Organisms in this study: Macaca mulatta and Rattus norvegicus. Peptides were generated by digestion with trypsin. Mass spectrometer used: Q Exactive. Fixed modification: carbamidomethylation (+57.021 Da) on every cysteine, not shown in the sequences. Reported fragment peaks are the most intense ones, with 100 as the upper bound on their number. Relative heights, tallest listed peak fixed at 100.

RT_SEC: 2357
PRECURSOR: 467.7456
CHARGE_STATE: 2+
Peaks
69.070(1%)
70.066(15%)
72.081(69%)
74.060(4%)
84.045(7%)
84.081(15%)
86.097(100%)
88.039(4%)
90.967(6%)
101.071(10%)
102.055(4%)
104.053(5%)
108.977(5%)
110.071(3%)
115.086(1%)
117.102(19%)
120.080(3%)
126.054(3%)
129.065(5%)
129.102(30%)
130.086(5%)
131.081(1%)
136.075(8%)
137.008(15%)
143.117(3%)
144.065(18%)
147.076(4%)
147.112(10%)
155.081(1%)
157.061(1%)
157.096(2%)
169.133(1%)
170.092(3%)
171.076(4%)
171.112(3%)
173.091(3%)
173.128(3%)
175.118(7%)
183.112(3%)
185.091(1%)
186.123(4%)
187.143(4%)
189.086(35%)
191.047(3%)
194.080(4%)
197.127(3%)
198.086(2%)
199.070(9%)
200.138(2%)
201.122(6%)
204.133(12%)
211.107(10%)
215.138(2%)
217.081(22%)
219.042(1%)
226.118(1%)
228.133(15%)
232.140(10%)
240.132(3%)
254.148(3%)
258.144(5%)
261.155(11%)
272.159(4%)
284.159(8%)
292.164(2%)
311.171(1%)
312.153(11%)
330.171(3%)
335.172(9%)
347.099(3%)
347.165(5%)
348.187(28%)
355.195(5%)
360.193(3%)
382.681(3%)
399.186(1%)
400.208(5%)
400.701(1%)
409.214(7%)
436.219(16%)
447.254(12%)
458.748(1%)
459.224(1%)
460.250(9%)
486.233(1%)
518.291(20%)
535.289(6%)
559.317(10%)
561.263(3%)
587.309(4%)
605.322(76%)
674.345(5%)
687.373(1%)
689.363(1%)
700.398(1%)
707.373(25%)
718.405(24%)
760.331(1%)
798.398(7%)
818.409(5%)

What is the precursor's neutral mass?
The m/z less the proton mass (1.00728), all multiplied by 2, is 933.477 Da.

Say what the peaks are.
imm. V	72.08
imm. T	74.06
imm. K-NH3	84.08
imm. L/I	86.10
a1	88.04
y1-H2O	129.10
y1-NH3	130.09
internal AV-CO	143.12
y1	147.11
internal AV	171.11
internal IS-CO	173.13
internal IS-H2O	183.11
y2-H2O	186.12
internal TI-CO	187.14
a2	189.09
internal TI-H2O	197.13
b2-H2O	199.07
internal IS	201.12
y2	204.13
internal TI	215.14
b2	217.08
internal SAV-H2O	240.13
internal ISA-H2O	254.15
internal SAV	258.14
y3	261.16
internal ISA	272.16
b3-H2O	312.15
y4	348.19
b4-H2O	399.19
y5	447.25
y6	518.29
y7	605.32
y8-H2O	700.40
y8	718.41

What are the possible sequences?
#1 DTISAVSGGK	confident, 99%

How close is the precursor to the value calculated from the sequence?
Compared with the calculated m/z (467.7456), the error amounts to -0.1 ppm.